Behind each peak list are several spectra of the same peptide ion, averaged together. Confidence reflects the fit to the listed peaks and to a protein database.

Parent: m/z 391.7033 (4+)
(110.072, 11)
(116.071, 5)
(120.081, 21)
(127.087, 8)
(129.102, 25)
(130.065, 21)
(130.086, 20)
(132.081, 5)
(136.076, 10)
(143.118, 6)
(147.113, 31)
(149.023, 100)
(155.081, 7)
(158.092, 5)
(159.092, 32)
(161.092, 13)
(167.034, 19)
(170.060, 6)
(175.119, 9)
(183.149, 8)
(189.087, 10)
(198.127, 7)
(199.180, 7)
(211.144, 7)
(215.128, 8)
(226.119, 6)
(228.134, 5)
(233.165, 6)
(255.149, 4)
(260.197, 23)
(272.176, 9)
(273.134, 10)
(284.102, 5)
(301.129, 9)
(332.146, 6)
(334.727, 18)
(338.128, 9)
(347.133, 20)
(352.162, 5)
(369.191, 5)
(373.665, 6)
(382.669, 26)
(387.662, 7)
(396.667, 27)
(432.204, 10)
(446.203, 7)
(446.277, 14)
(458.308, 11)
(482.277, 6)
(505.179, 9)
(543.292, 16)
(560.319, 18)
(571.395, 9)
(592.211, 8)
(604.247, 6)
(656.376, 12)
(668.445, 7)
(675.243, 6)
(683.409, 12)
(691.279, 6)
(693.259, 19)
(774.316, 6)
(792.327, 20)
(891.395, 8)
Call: TSN(+0.98)HHDVVLNWLK [very strong]
Modified residues: deamidation on N3
Molecular formula: C70H106N20O21
Explained intensity: 49%
Bond coverage: 8 of 12
From protein: Peroxiredoxin Bcp (bcp, P0AE52)
Position in protein: 141-153
Taxon: Escherichia coli
Marked peaks: H immonium (110.072), y1-H2O (129.102), y1-NH3 (130.086), y1 (147.113), W immonium (159.092), a2 (161.092), b2 (189.087), y3-NH3^2 (215.128), int. LN (228.134), y2 (260.197), int. NW-CO (273.134), int. NW (301.129), b6-H2O^2 (338.128), b6^2 (347.133), int. HDV (352.162), b7-H2O^2 (387.662), b7^2 (396.667), b8^2 (446.203), y3 (446.277), int. N(+0.98)HHD (505.179), y4-NH3 (543.292), y4 (560.319), y5-NH3 (656.376), b6-H2O (675.243), b6 (693.259), b7-H2O (774.316), b7 (792.327), b8 (891.395)

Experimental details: The sample analysed here came from Escherichia coli. Fragmentation mode: HCD.